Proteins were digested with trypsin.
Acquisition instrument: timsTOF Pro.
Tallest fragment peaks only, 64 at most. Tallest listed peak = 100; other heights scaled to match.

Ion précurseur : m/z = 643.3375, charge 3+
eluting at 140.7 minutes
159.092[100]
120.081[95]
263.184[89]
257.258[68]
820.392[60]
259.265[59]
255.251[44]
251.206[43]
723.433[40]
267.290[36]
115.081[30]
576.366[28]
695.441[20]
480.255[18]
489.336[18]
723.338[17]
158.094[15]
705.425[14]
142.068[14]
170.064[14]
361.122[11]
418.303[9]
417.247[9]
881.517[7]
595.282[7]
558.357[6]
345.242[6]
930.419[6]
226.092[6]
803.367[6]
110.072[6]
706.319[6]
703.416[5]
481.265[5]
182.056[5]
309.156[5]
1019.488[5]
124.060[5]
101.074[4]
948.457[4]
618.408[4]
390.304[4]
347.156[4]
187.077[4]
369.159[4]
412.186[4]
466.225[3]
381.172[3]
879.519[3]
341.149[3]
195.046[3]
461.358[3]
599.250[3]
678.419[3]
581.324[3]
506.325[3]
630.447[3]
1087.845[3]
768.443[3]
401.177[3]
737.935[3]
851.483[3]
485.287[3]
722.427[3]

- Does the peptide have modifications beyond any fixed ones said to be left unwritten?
  Yes. Modification list: a TMTpro tag on the N-terminus.

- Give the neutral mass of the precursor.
  Subtract 1.00728 from the m/z and multiply the result by 3: 1926.991 Da.

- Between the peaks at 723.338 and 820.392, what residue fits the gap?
  The gap is 97.054, which matches proline (P), residue mass 97.053.

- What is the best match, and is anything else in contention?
    (tmtpro)-LASFWAQPQDAFSR | 0.99

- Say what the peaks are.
  y4 480.255, y5 595.282, y6 723.338, y7 820.392, y8 948.457, y9 1019.488, b2 489.336, b3 576.366, b4 723.433, y1-NH3 158.094, y6-NH3 706.319, y7-NH3 803.367, b3-H2O 558.357, b4-H2O 705.425, a1 390.304, a4 695.441, imm. F 120.081, imm. W 159.092